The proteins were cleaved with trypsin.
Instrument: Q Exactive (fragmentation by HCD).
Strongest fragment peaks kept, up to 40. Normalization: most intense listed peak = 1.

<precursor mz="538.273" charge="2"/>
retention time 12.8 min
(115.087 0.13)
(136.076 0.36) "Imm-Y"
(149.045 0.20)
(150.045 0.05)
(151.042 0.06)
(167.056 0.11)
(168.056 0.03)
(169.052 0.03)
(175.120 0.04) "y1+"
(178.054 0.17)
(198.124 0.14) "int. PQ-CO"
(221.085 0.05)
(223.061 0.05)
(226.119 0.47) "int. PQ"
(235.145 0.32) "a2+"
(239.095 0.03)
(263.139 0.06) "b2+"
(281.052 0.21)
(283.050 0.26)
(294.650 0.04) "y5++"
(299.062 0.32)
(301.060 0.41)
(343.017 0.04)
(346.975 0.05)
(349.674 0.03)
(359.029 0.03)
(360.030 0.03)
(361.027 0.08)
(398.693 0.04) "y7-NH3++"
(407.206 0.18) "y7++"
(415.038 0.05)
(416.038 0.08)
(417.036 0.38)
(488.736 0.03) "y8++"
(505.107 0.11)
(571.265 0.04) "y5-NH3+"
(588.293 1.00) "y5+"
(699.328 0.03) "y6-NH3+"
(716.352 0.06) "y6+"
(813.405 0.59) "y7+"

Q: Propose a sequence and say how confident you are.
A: VYPQPGMQR
Probability: 0.99